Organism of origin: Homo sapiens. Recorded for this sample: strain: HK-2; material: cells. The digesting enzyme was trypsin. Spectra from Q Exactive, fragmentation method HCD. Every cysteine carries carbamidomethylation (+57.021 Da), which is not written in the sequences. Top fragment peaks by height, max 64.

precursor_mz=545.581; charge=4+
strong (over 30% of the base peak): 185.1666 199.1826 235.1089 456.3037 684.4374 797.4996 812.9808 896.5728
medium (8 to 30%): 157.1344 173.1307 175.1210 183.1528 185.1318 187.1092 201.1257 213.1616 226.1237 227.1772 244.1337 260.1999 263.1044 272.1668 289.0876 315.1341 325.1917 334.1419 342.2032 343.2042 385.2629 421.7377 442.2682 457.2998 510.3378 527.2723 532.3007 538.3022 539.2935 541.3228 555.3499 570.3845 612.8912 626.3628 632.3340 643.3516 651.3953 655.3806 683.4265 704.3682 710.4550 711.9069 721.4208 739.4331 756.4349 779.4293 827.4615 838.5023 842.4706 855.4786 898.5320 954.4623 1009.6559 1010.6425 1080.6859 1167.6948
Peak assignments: y2 at 260.1999, y4 at 510.3378, y6 at 710.4550, y7 at 797.4996, y8 at 896.5728, y9 at 1009.6559, y10 at 1080.6859, y11 at 1167.6948, y16++ at 812.9808, b2 at 213.1616, b5 at 555.3499, b7 at 739.4331, b8 at 838.5023, y14-H2O++ at 711.9069, b7-H2O at 721.4208, a2 at 185.1666, parent-NH3++++ at 541.3228, int VDKV at 442.2682
Best match: IVDKVPSVSSSALVSSLHLLK [0.99]
Modifications: none
Matched intensity: 40%
Bonds covered: 12 of 20
Termini: one end was not made by the enzyme
Stretches of unproven order: I1-V2, D3-V5, P6-S7, S16-L17, H18-L19, L20-K21